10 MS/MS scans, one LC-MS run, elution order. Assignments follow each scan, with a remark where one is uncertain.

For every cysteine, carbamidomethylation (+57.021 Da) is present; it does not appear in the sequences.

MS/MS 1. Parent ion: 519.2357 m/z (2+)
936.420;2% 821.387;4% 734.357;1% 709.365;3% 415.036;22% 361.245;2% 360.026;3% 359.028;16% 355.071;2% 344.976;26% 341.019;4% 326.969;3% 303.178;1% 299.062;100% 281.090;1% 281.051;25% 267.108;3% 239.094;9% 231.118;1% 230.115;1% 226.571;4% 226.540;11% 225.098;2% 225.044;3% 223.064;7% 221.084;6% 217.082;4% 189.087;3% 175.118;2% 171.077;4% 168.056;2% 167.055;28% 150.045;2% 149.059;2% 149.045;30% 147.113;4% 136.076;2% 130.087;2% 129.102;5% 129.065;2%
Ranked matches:
  TDSDEETLK	fairly confident, 90%
Chemical formula: C41H68N10O21
Share of listed intensity explained: 8%
Peak labels: 129.102 [y1-H2O] | 130.087 [y1-NH3] | 147.113 [y1] | 189.087 [a2] | 217.082 [b2] | 361.245 [y3] | 734.357 [y6] | 821.387 [y7] | 936.420 [y8]

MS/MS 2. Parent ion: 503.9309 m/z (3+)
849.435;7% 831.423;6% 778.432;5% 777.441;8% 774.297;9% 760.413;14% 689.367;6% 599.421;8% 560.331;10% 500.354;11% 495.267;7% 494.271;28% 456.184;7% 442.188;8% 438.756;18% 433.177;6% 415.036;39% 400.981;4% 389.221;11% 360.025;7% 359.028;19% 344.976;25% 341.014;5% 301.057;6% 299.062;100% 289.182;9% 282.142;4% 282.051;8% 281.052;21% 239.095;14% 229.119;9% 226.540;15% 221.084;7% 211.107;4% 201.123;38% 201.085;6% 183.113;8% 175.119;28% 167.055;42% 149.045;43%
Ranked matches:
  EGDRGDSGHVIVLR	fairly confident, 90%
Chemical formula: C62H104N22O22
Share of listed intensity explained: 10%
Peak labels: 175.119 [y1] | 456.184 [b9 2+] | 500.354 [y4] | 599.421 [y5] | 774.297 [b8]

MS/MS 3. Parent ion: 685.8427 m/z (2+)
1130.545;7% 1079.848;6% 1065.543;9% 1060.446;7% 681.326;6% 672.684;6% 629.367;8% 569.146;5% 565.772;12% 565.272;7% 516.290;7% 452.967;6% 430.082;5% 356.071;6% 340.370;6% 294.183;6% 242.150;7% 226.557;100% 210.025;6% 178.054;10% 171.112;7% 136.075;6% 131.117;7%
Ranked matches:
  IQPNM[Oxidation]GSAVYFK	tentative, 60%
Peak labels: 136.075 [immonium Y] | 242.150 [b2] | 294.183 [y2] | 565.272 [y10 2+] | 1065.543 [y10-CH4SO]

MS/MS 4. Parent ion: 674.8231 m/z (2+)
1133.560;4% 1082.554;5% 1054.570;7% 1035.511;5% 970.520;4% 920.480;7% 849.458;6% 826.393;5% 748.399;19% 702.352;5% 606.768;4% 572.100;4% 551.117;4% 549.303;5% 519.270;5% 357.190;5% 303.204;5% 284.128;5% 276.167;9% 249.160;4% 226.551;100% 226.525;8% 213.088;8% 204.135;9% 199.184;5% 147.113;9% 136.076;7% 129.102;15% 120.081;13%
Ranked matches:
  SEPDATPLFDTR	fairly confident, 90%
Chemical formula: C58H89N15O22
Share of listed intensity explained: 18%
Peak labels: 120.081 [immonium F] | 276.167 [y2] | 748.399 [y6] | 920.480 [y8] | 1035.511 [y9]

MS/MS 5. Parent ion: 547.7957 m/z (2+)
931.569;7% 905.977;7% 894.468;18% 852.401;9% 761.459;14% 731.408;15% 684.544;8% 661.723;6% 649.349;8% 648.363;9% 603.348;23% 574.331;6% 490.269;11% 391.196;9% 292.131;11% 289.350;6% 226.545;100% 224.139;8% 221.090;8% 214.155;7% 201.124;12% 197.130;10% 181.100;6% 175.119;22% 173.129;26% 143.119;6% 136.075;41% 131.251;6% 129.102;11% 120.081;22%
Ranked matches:
  SIYQLVTDR	confident, 99%
Chemical formula: C48H79N13O16
Share of listed intensity explained: 39%
Peak labels: 136.075 [immonium Y] | 173.129 [a2] | 175.119 [y1] | 201.124 [b2] | 391.196 [y3] | 490.269 [y4] | 603.348 [y5] | 731.408 [y6] | 894.468 [y7]

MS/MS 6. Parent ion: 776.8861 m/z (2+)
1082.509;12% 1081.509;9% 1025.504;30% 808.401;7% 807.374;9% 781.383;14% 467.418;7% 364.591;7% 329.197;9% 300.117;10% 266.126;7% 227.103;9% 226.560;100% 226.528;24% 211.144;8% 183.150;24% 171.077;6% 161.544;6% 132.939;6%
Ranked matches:
  TSEPIPFPEAHQLS	tentative, 60%
Peak labels: 171.077 [b2-H2O] | 300.117 [b3-H2O] | 781.383 [y7] | 1025.504 [y9]

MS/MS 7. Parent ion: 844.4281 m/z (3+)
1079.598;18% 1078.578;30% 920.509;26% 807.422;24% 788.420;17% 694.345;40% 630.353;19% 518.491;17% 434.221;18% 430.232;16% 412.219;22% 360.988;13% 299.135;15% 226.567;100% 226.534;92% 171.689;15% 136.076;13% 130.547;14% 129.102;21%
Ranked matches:
  GGTITPANSSPLNDGASALILM[Oxidation]SAEK	tentative, 60%
Peak labels: 129.102 [y1-H2O] | 412.219 [b5-H2O] | 430.232 [b5] | 434.221 [y4] | 694.345 [y6] | 807.422 [y7] | 920.509 [y8] | 1078.578 [y10]

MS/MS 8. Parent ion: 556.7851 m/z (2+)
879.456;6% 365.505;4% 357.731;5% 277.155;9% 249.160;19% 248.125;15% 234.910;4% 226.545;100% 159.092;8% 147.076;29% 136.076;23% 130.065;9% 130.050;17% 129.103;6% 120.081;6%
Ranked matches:
  LYLTTTWSQ	fairly confident, 90%
Chemical formula: C52H77N11O16
Share of listed intensity explained: 43%
Peak labels: 130.050 [y1-NH3] | 136.076 [immonium Y] | 147.076 [y1] | 159.092 [immonium W] | 249.160 [a2] | 277.155 [b2] | 879.456 [b7]

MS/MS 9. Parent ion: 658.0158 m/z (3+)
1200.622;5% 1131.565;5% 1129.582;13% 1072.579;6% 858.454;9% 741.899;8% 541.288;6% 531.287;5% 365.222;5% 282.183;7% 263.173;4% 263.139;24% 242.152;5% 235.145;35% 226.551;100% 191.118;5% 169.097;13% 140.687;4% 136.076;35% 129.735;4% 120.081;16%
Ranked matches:
  YVVEPALAGDVAFVHAWK	fairly confident, 90%
Chemical formula: C95H138N22O24
Share of listed intensity explained: 53%
Peak labels: 120.081 [immonium F] | 136.076 [immonium Y] | 169.097 [int PA] | 235.145 [a2] | 242.152 [int LAG] | 263.139 [b2] | 282.183 [int PAL] | 541.288 [y4] | 858.454 [y7] | 1129.582 [y10] | 1200.622 [y11]

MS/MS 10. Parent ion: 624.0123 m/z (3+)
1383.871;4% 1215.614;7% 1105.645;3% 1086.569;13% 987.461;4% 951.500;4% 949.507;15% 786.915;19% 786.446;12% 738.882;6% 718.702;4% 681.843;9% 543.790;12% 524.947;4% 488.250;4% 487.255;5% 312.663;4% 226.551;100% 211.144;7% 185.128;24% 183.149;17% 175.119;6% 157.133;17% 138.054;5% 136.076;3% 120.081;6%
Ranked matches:
  ALLPIFEHYAEQVALR	confident, 99%
Chemical formula: C88H136N22O23
Share of listed intensity explained: 56%
Peak labels: 120.081 [immonium F] | 136.076 [immonium Y] | 157.133 [a2] | 175.119 [y1] | 183.149 [int LP-CO] | 185.128 [b2] | 211.144 [int LP] | 487.255 [int PIFE] | 524.947 [y13 3+] | 543.790 [y9 2+] | 681.843 [y11 2+] | 786.446 [y7] | 786.915 [y13 2+] | 949.507 [y8] | 1086.569 [y9] | 1215.614 [y10]

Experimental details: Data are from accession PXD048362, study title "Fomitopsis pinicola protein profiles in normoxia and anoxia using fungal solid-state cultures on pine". organism=Fomitopsis pinicola. Digestion protease: trypsin. The peptides were measured on Orbitrap Exploris 480.